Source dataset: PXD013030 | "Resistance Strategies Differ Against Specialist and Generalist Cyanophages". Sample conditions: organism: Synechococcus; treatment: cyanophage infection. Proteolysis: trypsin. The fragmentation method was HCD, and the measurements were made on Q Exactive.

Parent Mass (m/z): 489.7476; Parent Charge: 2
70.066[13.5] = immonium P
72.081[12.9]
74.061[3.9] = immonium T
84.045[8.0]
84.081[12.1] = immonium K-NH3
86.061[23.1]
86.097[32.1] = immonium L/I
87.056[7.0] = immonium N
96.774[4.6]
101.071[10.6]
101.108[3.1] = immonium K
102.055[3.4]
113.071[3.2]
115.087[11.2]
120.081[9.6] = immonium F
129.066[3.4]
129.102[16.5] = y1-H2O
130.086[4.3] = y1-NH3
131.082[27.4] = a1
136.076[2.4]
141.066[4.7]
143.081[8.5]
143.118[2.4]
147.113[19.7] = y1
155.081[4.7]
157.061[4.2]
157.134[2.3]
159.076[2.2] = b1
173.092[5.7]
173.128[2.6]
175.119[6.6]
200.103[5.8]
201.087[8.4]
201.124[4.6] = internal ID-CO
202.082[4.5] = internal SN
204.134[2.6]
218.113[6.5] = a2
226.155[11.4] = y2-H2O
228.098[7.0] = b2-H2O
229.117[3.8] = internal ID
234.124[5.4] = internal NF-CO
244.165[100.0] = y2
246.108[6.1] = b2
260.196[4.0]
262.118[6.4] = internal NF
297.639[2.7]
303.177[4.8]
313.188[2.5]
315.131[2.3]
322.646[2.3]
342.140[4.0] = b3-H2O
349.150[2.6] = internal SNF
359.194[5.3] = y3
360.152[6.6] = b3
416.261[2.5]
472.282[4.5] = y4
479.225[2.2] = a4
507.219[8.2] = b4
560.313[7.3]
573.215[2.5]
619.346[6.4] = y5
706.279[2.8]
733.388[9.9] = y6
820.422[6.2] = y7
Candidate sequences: {"[+57.0215]-TSNFIDPK": "likely", "[+57.0215]-TSNFLDPK": "long shot"}
These differ only by I and L, which have the same mass.